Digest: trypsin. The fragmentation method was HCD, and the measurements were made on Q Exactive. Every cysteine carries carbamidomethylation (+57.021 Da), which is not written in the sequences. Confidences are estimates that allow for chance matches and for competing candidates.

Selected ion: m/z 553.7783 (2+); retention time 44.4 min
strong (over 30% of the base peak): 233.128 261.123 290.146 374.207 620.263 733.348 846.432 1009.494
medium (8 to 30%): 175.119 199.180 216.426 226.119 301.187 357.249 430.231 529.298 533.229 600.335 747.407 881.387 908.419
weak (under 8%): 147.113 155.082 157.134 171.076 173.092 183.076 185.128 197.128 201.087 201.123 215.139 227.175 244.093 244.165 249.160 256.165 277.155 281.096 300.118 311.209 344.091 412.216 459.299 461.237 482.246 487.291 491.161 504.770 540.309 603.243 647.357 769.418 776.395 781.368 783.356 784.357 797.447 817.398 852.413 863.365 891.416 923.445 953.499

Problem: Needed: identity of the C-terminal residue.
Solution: Arginine, written R.

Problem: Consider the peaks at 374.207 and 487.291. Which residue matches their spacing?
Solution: The spacing of 113.084 matches leucine or isoleucine (L/I), whose residue mass is 113.084.

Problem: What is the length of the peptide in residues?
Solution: 10 amino acid residues.

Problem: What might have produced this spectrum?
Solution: PYLISGADDR
Estimated probability: 99%
Next best: none close

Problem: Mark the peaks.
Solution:
| m/z | ion |
|---|---|
| 261.123 | b2 |
| 846.432 | y8 |
| 620.263 | y6 |
| 233.128 | a2 |
| 733.348 | y7 |
| 374.207 | b3 |
| 290.146 | y2 |
| 1009.494 | y9 |
| 533.229 | y5 |
| 175.119 | y1 |
| 199.180 | int. LI-CO |
| 459.299 | a4 |
| 249.160 | int. YL-CO |
| 487.291 | b4 |
| 277.155 | int. YL |
| 244.093 | int. GAD |
| 227.175 | int. LI |
| 201.123 | int. IS |
| 603.243 | y6-NH3 |

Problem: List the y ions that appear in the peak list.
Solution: y1, y2, y5, y6, y7, y8 and y9.

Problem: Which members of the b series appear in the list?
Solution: b2, b3 and b4.

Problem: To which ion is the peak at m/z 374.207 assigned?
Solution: For m/z 374.207, the assignment is b3: the first 3 residues (PYL), charge 1+.

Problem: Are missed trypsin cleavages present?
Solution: It has none.